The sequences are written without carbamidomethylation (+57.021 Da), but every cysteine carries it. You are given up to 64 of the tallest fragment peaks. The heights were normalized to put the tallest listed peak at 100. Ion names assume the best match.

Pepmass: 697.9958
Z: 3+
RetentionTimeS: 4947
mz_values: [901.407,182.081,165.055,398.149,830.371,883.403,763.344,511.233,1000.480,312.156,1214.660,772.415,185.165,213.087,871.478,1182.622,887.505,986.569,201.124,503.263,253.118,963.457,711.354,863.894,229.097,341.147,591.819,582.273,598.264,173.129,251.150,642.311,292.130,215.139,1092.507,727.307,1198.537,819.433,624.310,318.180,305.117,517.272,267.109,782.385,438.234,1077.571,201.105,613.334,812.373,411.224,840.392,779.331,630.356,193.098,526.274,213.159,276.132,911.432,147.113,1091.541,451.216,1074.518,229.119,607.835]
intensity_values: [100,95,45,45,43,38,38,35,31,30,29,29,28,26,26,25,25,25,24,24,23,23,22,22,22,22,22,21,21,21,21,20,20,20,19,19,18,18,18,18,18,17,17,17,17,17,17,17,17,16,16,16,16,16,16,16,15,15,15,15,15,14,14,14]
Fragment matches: 901.407 is b10; 182.081 is y1; 398.149 is int. MEH; 830.371 is b9; 883.403 is b10-H2O; 763.344 is y6; 511.233 is int. IMEH; 1000.480 is b11; 503.263 is y4; 253.118 is y2; 963.457 is y8; 863.894 is b17++; 642.311 is b7; 1092.507 is y9; 1198.537 is b13-H2O; 438.234 is b5-H2O; 911.432 is b18-H2O++
Putative peptide: SPGTLEGMGAVESIMEHIAY 99%
Mods: none
Elemental formula: C90H142N22O31S2
Mass error: +0.1 ppm
Explained intensity: 39%
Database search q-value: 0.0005
Protein: Indole-3-acetaldehyde oxidase (PSYICH_LOCUS11867, A0A9P0GDF5)
Residues: 870-889
Organism: Psylliodes chrysocephalus
Observed mass: 2090.966 Da
Peptide ends: one end was not made by the enzyme

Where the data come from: The specimen is from Psylliodes chrysocephalus. The proteins were cleaved with trypsin. Instrument: Q Exactive; fragmentation: HCD.